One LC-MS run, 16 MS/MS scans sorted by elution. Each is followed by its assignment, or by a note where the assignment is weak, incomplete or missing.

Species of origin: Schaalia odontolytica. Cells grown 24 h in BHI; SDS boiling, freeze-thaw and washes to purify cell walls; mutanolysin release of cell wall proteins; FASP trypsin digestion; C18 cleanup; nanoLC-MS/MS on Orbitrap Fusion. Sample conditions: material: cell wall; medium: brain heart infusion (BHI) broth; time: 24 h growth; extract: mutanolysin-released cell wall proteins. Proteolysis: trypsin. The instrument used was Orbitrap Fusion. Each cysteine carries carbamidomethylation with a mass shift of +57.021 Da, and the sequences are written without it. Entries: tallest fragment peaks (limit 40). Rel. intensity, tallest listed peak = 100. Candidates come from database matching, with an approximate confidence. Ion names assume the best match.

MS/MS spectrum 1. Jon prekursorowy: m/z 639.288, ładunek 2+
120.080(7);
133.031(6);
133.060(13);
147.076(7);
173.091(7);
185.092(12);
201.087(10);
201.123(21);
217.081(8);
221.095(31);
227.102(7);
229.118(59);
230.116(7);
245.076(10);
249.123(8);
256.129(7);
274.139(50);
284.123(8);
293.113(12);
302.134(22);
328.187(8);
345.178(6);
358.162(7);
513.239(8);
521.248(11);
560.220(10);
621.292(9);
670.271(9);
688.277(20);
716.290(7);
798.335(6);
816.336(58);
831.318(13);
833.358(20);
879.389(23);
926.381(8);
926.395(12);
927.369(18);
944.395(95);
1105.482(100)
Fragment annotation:
221.095	y2
229.118	b2
560.220	b5
688.277	b6
816.336	b7
944.395	b8
670.271	b6-18
926.381	b8-18
927.369	b8-17
201.123	a2
217.081	internal DT
Best hit: IDTDDQQQLAM [0.99]

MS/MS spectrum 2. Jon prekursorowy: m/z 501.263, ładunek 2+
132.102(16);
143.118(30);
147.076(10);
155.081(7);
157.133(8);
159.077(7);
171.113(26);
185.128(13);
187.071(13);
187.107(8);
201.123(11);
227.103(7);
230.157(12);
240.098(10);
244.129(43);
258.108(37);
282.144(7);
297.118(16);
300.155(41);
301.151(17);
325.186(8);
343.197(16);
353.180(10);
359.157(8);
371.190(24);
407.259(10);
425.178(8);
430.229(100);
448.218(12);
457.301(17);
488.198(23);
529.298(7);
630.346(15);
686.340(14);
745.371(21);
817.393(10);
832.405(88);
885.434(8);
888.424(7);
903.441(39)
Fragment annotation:
132.102	y1
359.157	b3
488.198	b4
Best hit: TEQEPVSVL [0.60]

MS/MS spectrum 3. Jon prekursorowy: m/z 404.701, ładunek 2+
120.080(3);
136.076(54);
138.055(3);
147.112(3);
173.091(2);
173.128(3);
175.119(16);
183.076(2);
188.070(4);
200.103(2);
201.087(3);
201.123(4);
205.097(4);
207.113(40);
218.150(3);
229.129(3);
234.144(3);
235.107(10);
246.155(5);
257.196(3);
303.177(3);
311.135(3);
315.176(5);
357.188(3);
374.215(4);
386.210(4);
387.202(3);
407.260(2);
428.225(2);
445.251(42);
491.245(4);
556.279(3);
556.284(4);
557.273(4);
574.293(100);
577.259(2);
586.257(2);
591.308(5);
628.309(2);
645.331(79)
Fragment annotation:
175.119	y1
246.155	y2
374.215	y3
445.251	y4
574.293	y5
645.331	y6
235.107	b2
229.129	y2-17
357.188	y3-17
428.225	y4-17
556.284	y5-18
628.309	y6-17
207.113	a2
173.091	internal AE-28
183.076	internal AE-18
200.103	internal AQ
201.087	internal AE
136.076	imm. Y
Best hit: YAEAQAR [0.99]

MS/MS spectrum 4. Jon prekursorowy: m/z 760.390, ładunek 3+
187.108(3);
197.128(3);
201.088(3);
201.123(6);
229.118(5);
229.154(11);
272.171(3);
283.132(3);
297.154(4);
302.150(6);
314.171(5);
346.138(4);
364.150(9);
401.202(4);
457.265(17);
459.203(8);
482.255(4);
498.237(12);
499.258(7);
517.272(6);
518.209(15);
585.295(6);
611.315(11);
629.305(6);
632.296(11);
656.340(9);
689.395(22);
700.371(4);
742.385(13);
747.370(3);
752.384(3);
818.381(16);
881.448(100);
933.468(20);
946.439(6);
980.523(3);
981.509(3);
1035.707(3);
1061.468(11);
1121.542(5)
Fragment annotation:
272.171	y2
585.295	y5
656.340	y6
881.448	y8
980.523	y9
229.118	b2
401.202	b4
482.255	y9-17^2
747.370	y14-17^2
201.123	a2
297.154	internal PAQ
Best hit: VEATPAQATQATEVPQASPEPR via the M+1 peak [0.85]

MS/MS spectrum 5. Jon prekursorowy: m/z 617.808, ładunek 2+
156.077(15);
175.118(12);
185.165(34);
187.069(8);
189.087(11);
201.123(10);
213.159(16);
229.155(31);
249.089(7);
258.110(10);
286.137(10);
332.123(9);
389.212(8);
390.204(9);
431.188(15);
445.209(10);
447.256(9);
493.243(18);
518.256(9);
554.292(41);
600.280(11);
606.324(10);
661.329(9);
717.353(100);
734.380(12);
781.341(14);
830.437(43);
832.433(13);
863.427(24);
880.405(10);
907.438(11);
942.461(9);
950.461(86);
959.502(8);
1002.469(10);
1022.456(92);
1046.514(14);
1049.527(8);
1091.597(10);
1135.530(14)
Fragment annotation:
175.118	y1
717.353	y7
830.437	y8
189.087	b2
258.110	b3-18
Best hit: STSQIGDDIAAR via the M+1 peak [0.70]

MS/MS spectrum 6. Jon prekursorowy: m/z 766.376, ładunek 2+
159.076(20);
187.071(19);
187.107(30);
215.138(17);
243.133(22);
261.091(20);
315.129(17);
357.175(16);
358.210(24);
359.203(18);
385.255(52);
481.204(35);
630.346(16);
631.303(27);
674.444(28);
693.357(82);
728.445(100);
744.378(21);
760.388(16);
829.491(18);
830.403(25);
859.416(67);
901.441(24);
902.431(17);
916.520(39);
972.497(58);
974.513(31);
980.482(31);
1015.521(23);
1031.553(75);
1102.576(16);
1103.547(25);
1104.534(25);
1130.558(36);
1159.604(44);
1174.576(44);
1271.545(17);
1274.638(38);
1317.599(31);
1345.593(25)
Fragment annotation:
385.255	y3
728.445	y6
829.491	y7
916.520	y8
1031.553	y9
1102.576	y10
1159.604	y11
1274.638	y12
187.071	b2
159.076	a2
315.129	internal AADG
Best hit: N[+0.9840]AADGADSTPFVPLR [0.95]

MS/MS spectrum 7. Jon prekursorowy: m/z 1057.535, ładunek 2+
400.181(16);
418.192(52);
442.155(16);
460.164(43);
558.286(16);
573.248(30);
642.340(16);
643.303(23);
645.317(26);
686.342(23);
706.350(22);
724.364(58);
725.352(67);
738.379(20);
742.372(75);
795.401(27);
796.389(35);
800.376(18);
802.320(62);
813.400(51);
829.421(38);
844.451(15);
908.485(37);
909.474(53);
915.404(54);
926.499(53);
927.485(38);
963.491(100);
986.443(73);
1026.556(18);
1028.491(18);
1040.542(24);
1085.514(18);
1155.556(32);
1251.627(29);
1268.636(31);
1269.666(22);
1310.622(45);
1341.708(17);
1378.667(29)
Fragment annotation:
418.192	b4
643.303	b6
742.372	b7
813.400	b8
926.499	b9
1040.542	b10
1155.556	b11
1268.636	b12
400.181	b4-18
724.364	b7-18
725.352	b7-17
795.401	b8-18
796.389	b8-17
908.485	b9-18
909.474	b9-17
1251.627	b12-17
Best hit: TTNTPQVAINDIGSEADLIAA [0.90]

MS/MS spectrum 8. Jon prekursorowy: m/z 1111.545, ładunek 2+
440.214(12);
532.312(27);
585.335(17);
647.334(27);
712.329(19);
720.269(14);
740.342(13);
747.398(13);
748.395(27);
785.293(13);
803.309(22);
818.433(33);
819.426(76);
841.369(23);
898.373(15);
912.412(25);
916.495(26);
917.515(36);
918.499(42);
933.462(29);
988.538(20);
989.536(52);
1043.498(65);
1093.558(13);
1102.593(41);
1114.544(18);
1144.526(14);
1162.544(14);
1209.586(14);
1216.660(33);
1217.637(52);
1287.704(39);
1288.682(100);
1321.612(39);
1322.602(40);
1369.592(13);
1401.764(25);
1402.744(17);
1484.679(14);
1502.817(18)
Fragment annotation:
532.312	y5
647.334	y6
748.395	y7
819.426	y8
918.499	y9
989.536	y10
1102.593	y11
1217.637	y12
1288.682	y13
1401.764	y14
1502.817	y15
720.269	b7
803.309	b8-18
Best hit: SGETEDTTIADLAVATN[+0.9840]SGQIK [0.90]

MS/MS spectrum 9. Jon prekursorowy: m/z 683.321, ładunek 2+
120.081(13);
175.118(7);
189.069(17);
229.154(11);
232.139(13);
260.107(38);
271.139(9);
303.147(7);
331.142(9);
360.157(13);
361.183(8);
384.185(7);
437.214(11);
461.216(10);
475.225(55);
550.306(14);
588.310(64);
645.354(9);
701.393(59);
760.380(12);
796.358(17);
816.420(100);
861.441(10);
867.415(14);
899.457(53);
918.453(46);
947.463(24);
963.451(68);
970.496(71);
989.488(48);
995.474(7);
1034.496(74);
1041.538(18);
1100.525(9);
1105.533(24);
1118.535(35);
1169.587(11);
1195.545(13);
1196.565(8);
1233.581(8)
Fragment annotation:
175.118	y1
232.139	y2
361.183	y3
475.225	y4
588.310	y5
701.393	y6
816.420	y7
963.451	y8
1034.496	y9
1105.533	y10
1233.581	y12
189.069	b2
260.107	b3
331.142	b4
899.457	y8-64
970.496	y9-64
1041.538	y10-64
1169.587	y12-64
303.147	a4
271.139	internal GAAA
Best hit: MGAAAM[+15.9949]DLINEGR via the M+1 peak [0.99]

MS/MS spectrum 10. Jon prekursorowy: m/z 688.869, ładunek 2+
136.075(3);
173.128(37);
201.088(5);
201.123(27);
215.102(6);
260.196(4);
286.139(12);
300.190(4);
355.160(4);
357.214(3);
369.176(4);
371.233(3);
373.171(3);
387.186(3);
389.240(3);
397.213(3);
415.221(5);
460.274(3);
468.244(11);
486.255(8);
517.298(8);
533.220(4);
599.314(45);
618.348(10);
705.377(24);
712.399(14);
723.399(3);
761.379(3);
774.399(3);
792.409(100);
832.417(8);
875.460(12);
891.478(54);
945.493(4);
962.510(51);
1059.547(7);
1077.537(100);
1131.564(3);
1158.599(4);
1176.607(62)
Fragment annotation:
260.196	y2
389.240	y3
460.274	y4
517.298	y5
618.348	y6
705.377	y7
792.409	y8
891.478	y9
962.510	y10
1077.537	y11
1176.607	y12
201.123	b2
300.190	b3
415.221	b4
486.255	b5
371.233	y3-18
774.399	y8-18
945.493	y10-17
1158.599	y12-18
397.213	b4-18
468.244	b5-18
173.128	a2
201.088	internal AE
215.102	internal VD
286.139	internal VDA
373.171	internal DAVS
Best hit: SIVDAVSSTGAEIK [0.99]

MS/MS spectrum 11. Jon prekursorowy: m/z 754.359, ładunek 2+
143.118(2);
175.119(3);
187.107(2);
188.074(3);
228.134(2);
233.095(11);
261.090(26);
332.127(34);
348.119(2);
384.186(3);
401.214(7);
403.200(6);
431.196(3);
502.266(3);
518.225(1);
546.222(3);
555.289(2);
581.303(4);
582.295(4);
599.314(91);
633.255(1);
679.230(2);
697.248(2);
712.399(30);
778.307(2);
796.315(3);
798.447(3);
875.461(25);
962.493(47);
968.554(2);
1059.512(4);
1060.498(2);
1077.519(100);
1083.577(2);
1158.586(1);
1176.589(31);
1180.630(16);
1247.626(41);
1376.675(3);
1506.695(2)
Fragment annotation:
175.119	y1
401.214	y3
502.266	y4
599.314	y5
712.399	y6
875.461	y7
962.493	y8
1077.519	y9
1176.589	y10
1247.626	y11
1376.675	y12
261.090	b2
332.127	b3
431.196	b4
546.222	b5
633.255	b6
796.315	b7
384.186	y3-17
581.303	y5-18
1059.512	y9-18
1060.498	y9-17
1158.586	y10-18
778.307	b7-18
233.095	a2
403.200	a4
518.225	a5
Best hit: MEAVDSYIPTPER [0.99]

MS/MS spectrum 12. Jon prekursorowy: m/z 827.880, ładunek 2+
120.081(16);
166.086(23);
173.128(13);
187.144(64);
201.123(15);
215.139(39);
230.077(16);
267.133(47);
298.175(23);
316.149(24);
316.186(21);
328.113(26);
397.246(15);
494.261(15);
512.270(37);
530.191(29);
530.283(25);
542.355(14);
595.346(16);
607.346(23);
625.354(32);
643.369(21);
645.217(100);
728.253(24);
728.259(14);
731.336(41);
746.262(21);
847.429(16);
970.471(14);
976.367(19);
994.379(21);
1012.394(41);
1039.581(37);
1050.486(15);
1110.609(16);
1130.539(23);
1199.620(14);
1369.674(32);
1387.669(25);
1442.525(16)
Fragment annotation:
731.336	y6
1050.486	y9
230.077	b2
120.081	imm. F
Best hit: DNIDFGYVPDYSIH [0.50]

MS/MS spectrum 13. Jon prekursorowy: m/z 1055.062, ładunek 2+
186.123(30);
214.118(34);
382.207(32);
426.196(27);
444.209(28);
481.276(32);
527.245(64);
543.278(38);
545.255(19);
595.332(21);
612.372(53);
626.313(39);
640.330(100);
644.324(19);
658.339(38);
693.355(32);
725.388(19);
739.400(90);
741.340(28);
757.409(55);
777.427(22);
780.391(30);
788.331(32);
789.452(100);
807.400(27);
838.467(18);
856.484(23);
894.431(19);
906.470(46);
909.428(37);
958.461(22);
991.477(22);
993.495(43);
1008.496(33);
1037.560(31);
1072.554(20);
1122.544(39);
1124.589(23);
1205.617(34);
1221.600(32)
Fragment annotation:
612.372	y6
1037.560	y10
1124.589	y11
545.255	b6
658.339	b7
757.409	b8
856.484	b9
1072.554	b11
527.245	b6-18
640.330	b7-18
739.400	b8-18
838.467	b9-18
382.207	internal NPAV
426.196	internal PVDN
481.276	internal PAVNV
Best hit: TISGDALVVESPVDNPAVNVL [0.90]

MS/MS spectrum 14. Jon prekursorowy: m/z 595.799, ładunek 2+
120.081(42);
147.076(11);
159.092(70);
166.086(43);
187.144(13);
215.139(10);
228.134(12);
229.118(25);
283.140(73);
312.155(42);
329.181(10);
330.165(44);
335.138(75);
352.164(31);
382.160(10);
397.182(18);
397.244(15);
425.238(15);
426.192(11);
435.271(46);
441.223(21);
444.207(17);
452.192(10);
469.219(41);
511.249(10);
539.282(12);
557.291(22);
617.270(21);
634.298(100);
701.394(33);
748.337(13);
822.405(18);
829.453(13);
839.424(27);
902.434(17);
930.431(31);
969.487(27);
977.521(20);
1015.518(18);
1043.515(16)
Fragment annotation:
166.086	y1
352.164	y2
634.298	y5
748.337	y6
229.118	b2
330.165	b3
557.291	b5
839.424	b8
617.270	y5-17
312.155	b3-18
425.238	b4-18
539.282	b5-18
822.405	b8-17
187.144	internal TI-28
215.139	internal TI
228.134	internal IN
283.140	internal PGQ
329.181	internal TIN
397.182	internal NPGQ
444.207	internal DTIN
469.219	internal PGQW
120.081	imm. F
159.092	imm. W
Best hit: LDTINPGQWF [0.99]

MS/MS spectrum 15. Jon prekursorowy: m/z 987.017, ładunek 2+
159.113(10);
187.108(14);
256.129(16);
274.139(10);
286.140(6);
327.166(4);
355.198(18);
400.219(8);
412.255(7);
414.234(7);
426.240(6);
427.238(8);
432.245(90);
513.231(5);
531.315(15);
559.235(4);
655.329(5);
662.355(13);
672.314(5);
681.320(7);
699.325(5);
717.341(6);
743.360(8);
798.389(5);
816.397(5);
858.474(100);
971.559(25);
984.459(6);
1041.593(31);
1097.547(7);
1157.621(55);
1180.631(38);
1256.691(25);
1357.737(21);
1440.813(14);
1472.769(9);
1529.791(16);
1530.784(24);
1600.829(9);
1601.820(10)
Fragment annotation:
432.245	y4
531.315	y5
662.355	y6
858.474	y8
971.559	y9
1157.621	y11
1256.691	y12
1357.737	y13
1472.769	y14
1529.791	y15
1600.829	y16
187.108	b2
274.139	b3
717.341	b8
414.234	y4-18
256.129	b3-18
355.198	b4-18
699.325	b8-18
984.459	b11-18
1097.547	b12-18
159.113	a2
286.140	internal VDA
427.238	internal PVMV
1530.784	y15 M+1
1601.820	y16 M+1
Best hit: SVSVAGDTVDALPVMVPSTK [0.99]

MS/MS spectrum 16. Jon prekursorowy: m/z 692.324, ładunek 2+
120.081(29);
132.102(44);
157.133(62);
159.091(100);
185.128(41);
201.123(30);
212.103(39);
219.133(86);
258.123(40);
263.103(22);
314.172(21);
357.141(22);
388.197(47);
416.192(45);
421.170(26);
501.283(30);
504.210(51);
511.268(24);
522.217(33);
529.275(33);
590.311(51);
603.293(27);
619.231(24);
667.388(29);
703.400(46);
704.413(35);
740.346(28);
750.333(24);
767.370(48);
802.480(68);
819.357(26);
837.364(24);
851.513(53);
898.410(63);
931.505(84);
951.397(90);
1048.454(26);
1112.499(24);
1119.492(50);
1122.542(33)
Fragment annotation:
132.102	y1
219.133	y2
740.346	y7
416.192	b4
529.275	b5
201.123	y2-18
837.364	y8-18
212.103	b3-18
511.268	b5-18
388.197	a4
501.283	a5
421.170	internal GTFD
120.081	imm. F
159.091	imm. W
Best hit: GTAWLDTGTFDSL [0.90]